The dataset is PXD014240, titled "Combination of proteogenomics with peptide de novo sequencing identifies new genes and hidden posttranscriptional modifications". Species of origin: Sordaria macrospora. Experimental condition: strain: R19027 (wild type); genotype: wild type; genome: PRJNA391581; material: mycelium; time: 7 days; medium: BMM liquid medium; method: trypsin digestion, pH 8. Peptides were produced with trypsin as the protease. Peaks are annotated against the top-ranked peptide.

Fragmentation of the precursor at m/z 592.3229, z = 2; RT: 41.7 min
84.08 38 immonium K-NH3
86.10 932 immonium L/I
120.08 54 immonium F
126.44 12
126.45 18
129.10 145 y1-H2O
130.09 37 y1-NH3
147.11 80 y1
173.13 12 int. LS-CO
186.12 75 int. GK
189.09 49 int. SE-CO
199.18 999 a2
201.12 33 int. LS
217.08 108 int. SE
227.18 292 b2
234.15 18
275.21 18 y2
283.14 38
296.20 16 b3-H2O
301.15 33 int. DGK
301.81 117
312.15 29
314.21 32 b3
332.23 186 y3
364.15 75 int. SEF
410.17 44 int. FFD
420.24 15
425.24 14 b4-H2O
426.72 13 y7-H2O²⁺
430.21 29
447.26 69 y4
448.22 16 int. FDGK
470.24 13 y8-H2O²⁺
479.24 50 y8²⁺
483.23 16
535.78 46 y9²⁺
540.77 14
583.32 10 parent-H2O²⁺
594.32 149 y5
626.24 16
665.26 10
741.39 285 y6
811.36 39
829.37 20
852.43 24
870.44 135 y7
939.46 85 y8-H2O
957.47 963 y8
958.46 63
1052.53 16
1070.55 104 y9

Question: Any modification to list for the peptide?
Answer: Negative.

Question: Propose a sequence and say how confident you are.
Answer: LLSEFFDGKK
Reliability: confident

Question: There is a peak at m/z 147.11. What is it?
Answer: m/z 147.11 is due to y1, that is, the last residue (K), charge 1+.

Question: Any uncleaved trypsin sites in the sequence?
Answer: 1: after K9.